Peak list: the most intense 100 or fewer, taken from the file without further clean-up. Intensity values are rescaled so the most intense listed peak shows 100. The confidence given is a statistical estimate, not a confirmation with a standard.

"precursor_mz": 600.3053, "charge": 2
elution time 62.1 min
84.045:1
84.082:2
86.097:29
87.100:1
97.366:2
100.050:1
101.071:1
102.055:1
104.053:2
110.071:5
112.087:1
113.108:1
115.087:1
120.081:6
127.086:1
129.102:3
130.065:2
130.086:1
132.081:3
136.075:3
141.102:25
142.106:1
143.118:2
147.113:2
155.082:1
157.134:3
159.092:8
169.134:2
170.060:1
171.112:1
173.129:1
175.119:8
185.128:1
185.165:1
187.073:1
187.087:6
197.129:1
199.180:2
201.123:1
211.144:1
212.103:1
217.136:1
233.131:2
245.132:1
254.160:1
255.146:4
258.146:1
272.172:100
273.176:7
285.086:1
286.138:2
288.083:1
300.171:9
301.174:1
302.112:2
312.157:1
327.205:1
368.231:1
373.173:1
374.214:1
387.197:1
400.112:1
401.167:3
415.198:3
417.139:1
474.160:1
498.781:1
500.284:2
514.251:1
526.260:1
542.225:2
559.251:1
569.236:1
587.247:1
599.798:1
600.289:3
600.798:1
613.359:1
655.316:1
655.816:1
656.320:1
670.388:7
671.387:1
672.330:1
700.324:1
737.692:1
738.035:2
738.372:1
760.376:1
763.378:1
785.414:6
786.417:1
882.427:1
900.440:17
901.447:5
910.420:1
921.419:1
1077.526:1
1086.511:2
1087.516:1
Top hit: LWDDGIIDPR
P(correct): 0.99
Formula: C54H82N14O17; Theoretical neutral mass: 1198.5982 Da; Precursor error: -1.8 ppm; Explained intensity: 67%; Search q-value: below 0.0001; Protein: Propionyl-CoA carboxylase (Pden_3637, A1B860); Position in protein: 497-506; Species: Paracoccus denitrificans
Identified fragments: y(1) (175.119); y(2) (272.172); y(3) (387.197); y(4) (500.284); y(6) (670.388); y(7) (785.414); y(8) (900.440); b(2) (300.171); b(3) (415.198); b(5) (587.247); b(6) (700.324); y(2)-H2O (254.160); y(2)-NH3 (255.146); y(8)-H2O (882.427); b(5)-H2O (569.236); a(5) (559.251); int. GI-CO (143.118); int. GI (171.112); int. DGI (286.138); int. DDG (288.083); int. WD (302.112); int. DDGI (401.167); int. WDD (417.139); int. WDDG (474.160); imm(L/I) (86.097); imm(R-NH3) (112.087); imm(W) (159.092); imm(L/I)+i (87.100); y(2)+i (273.176); b(2)+i (301.174); y(6)+i (671.387); y(7)+i (786.417); y(8)+i (901.447)

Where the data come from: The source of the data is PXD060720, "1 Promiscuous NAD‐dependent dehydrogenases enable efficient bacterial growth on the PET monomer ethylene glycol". Species: Paracoccus denitrificans SD1. Conditions of this sample: material: cells. For digestion, trypsin was used. Spectra were acquired by HCD fragmentation; the instrument was Orbitrap Exploris 480.